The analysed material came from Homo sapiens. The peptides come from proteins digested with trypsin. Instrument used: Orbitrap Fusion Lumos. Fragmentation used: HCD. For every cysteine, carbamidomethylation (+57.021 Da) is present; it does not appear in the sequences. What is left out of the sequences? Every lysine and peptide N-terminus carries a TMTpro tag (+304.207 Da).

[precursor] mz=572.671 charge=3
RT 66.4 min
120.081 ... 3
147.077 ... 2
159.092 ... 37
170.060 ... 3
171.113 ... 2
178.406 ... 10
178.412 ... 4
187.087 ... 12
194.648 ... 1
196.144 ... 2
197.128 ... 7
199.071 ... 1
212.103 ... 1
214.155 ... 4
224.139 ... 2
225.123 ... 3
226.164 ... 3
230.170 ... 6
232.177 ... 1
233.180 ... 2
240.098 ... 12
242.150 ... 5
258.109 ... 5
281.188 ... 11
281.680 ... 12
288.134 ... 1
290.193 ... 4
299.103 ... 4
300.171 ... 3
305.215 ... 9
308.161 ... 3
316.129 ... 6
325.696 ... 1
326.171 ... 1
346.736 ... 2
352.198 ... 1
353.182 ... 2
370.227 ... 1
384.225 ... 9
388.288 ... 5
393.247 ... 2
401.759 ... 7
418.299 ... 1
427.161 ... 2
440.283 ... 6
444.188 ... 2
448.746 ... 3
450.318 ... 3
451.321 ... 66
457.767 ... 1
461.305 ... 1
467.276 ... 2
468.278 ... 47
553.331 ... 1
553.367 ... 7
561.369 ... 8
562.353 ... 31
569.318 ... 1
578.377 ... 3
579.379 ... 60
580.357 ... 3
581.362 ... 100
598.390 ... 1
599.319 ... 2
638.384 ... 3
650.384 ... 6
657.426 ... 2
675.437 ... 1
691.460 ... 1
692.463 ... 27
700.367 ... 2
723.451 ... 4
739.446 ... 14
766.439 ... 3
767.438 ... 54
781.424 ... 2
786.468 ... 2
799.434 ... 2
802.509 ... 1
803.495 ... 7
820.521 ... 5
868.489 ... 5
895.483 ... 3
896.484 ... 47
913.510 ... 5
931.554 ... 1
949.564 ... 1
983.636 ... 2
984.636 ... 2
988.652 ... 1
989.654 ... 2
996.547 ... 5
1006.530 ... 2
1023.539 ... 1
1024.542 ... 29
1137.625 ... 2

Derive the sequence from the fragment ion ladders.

Neutral precursor mass: 1714.991 Da, from m/z 572.671 at charge 3+.

Reading the y ions from the C-terminus, with water plus a proton (19.018) as the start:
y1 451.321: +432.303 = K(+304.21)
y2 579.379: +128.058 = Q
y3 692.463: +113.084 = L/I
y4 820.521: +128.058 = Q
y5 949.564: +129.043 = E
Step from the final y ion to the whole peptide (MH+): 766.43 = a gap that this step does not resolve

The b-ion series, read from the N-terminus, with a start of 1.007 (one proton):
b1 468.278: +467.271 = Y with the terminal +304.21
b2 581.362: +113.084 = L/I
b3 767.438: +186.076 = W
b4 896.484: +129.046 = E
b5 1024.542: +128.058 = Q
b6 1137.625: +113.083 = L/I
Difference between MH+ less water and the last b ion: 560.36 = tentatively K(+304.21) + Q, order unknown

The matching peptide is YLWEQLQK; 1714.990 Da is its calculated mass. These steps cannot tell L from I.

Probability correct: 99%
Fragment assignments: {"581.362": "b2", "451.321": "y1", "579.379": "y2", "767.438": "b3", "896.484": "b4", "468.278": "b1", "159.092": "immonium W", "562.353": "y2-NH3", "1024.542": "b5", "692.463": "y3", "739.446": "a3", "240.098": "EQ-H2O internal", "281.680": "y2-NH3^2", "305.215": "cleaved tag", "561.369": "y2-H2O", "803.495": "y4-NH3", "553.367": "a2", "440.283": "a1", "316.129": "WE internal", "258.109": "EQ internal", "868.489": "a4", "996.547": "a5", "820.521": "y4", "242.150": "QL internal", "214.155": "QL-CO internal", "290.193": "y2^2", "300.171": "LW internal", "226.164": "y1^2", "1137.625": "b6", "346.736": "y3^2", "1006.530": "b5-H2O", "444.188": "WEQ internal", "949.564": "y5", "931.554": "y5-H2O", "675.437": "y3-NH3", "288.134": "WE-CO internal", "802.509": "y4-H2O"}